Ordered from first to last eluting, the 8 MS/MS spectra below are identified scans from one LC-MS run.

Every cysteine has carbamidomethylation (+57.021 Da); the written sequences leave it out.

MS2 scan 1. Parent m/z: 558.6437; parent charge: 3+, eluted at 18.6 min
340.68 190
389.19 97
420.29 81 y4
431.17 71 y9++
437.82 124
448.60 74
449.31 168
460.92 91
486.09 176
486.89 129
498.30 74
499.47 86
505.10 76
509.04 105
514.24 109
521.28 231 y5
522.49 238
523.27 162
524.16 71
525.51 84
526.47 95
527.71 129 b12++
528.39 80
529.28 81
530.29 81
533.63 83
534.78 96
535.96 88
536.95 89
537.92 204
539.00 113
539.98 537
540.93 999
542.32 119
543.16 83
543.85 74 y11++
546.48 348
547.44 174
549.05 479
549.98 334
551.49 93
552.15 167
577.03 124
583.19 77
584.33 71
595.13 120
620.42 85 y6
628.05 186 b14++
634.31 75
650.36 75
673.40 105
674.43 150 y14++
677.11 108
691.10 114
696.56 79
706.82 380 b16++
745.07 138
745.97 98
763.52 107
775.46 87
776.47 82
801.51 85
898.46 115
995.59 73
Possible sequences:
1. IAAASSSKPAAVVTASSR [90%]
Calculated mass: 1672.9108 Da; Source protein: Uncharacterized protein (CHLRE_05g244050v5, A0A2K3DS99); Position in protein: 1478-1495; Taxon: Chlamydomonas reinhardtii

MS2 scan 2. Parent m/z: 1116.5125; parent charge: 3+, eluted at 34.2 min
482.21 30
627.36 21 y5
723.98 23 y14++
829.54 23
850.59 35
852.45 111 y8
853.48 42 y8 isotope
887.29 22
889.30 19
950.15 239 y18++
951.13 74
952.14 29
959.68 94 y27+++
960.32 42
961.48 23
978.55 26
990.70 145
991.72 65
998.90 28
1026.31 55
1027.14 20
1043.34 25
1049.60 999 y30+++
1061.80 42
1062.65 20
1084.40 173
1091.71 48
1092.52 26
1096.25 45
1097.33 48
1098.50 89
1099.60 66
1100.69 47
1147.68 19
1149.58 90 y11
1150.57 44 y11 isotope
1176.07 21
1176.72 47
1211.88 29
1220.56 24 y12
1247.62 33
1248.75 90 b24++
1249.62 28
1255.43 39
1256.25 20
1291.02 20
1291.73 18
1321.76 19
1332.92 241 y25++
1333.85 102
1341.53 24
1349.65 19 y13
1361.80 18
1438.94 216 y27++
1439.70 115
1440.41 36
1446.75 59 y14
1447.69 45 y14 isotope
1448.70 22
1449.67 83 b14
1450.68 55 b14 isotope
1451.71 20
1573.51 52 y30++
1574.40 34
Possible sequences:
1. TTPGDPDPEQKPGEPPEEPEAPAEPGAPEPER [90%]
Calculated mass: 3346.5113 Da; Source protein: Uncharacterized protein (CHLRE_07g334600v5, A0A2K3DK36); Position in protein: 42-73; Taxon: Chlamydomonas reinhardtii

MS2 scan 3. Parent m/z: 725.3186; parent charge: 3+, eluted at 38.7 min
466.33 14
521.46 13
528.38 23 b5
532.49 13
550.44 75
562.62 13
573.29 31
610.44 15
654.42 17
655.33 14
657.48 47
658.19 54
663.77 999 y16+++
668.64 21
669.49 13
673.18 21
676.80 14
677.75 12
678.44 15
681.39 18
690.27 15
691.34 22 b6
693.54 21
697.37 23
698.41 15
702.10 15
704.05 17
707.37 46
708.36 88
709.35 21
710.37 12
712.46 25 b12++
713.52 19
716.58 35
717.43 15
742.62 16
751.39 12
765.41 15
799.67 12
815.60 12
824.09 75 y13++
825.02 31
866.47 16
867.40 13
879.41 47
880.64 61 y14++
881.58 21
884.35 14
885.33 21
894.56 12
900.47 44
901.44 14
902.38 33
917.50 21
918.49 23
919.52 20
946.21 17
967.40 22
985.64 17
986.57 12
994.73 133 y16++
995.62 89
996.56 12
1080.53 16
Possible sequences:
1. ADPMLYEACKEDTETLCK [99%]
Calculated mass: 2172.9377 Da; Source protein: Golgi apparatus protein 1 (CHLRE_12g512000v5, A0A2K3D2H8); Position in protein: 381-398; Taxon: Chlamydomonas reinhardtii

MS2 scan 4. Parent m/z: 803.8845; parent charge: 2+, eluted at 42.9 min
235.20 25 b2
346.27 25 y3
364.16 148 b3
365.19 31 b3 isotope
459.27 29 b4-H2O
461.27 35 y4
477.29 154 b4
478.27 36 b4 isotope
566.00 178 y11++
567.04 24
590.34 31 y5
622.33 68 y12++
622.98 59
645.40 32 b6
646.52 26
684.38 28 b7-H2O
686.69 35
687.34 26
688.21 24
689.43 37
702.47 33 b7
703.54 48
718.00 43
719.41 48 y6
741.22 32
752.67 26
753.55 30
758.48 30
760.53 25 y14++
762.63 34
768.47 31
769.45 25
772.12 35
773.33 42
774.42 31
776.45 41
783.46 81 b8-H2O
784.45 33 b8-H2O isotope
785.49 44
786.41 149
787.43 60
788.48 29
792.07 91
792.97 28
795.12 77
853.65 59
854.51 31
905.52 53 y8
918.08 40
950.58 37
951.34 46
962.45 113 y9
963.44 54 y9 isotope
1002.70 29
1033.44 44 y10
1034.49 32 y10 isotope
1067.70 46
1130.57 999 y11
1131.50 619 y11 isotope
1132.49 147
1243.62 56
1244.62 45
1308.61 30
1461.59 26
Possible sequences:
1. SFELPAGVSEEDAQK [99%]
Calculated mass: 1605.7522 Da; Source protein: Protein kinase domain-containing protein (CHLRE_03g164250v5, A0A2K3DWM0); Position in protein: 1141-1155; Taxon: Chlamydomonas reinhardtii

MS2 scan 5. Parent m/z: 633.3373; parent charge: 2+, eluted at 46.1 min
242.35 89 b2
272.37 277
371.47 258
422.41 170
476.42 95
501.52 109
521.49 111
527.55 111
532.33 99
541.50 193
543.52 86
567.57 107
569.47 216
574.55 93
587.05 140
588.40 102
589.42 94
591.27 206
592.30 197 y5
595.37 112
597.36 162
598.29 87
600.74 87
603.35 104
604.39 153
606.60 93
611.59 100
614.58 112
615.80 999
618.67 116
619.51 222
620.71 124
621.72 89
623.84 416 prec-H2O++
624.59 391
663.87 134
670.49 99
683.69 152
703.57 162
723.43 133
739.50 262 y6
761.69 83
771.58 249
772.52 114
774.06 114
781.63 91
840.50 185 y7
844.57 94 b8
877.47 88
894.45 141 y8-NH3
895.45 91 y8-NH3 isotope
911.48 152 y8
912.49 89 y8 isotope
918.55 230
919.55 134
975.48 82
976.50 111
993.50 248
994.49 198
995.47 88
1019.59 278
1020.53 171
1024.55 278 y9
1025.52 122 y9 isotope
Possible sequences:
1. LQLATFAVSCR [99%]
Calculated mass: 1264.6598 Da; Source protein: Uncharacterized protein (CHLRE_10g425700v5, A0A2K3D9G6); Position in protein: 380-390; Taxon: Chlamydomonas reinhardtii

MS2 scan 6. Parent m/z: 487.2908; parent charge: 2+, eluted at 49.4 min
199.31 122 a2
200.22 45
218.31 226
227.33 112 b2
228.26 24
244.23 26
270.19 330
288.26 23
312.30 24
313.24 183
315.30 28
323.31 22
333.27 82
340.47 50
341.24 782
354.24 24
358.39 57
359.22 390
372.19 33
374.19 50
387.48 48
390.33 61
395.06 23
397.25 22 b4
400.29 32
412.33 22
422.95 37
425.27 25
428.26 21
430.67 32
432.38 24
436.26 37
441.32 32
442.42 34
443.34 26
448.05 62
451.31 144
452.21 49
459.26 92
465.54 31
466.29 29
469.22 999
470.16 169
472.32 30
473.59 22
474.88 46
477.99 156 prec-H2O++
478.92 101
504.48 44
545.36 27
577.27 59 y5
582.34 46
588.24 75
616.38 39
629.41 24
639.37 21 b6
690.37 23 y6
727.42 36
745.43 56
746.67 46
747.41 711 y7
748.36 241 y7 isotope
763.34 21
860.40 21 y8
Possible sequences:
1. LIGLEIMGK [99%]
Calculated mass: 972.5678 Da; Source protein: Galactose oxidase-like Early set domain-containing protein (CHLRE_17g732350v5, A0A2K3CR29); Position in protein: 1034-1042; Taxon: Chlamydomonas reinhardtii

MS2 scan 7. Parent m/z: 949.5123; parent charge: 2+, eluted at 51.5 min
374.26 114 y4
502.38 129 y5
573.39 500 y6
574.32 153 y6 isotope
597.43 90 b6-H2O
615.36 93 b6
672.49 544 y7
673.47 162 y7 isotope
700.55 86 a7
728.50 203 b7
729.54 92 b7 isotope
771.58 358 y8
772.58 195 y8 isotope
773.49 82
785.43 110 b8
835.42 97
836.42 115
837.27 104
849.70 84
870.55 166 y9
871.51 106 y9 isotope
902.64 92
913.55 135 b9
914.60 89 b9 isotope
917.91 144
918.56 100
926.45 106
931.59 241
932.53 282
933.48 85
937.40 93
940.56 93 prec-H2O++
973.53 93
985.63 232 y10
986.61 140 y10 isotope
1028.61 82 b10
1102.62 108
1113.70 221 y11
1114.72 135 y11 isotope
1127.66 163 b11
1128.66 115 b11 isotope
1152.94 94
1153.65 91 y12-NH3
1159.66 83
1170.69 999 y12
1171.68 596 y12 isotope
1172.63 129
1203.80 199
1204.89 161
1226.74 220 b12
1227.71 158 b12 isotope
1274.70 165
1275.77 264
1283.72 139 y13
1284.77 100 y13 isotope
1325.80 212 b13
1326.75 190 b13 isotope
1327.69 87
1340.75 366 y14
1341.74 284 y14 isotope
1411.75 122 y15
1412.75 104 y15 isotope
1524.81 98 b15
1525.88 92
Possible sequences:
1. LLEMAGLGQDVVVAQGAAR [99%]
Calculated mass: 1897.0091 Da; Source protein: Inosine/uridine-preferring nucleoside hydrolase domain-containing protein (CHLRE_06g271050v5, A0A2K3DNB6); Position in protein: 56-74; Taxon: Chlamydomonas reinhardtii

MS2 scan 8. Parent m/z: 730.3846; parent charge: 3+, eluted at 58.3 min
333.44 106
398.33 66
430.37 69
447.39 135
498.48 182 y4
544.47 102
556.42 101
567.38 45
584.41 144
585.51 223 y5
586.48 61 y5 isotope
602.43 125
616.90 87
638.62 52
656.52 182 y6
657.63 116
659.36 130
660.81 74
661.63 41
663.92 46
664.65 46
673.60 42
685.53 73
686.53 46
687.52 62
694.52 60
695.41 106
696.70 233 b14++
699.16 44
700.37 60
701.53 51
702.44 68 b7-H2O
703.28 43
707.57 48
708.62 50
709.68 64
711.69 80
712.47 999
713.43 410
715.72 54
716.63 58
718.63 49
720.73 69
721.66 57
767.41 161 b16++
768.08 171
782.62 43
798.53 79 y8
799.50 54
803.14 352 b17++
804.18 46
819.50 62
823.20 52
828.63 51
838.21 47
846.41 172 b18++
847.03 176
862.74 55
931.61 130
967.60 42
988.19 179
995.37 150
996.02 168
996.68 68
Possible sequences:
1. ADDALPHLADVMAAAAASPLLR [90%]
Calculated mass: 2188.1310 Da; Source protein: Uncharacterized protein (CHLRE_12g493550v5, A0A2K3D1T8); Position in protein: 1561-1582; Taxon: Chlamydomonas reinhardtii

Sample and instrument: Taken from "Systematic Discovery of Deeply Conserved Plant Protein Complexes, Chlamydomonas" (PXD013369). Organism(s): Chlamydomonas reinhardtii. Sample conditions: run type: fraction series; material: whole cells; fraction: 50. Proteins were cut into peptides with trypsin. Tandem mass spectra were obtained by CID. Fragment masses are of low resolution, good to about 0.5 m/z.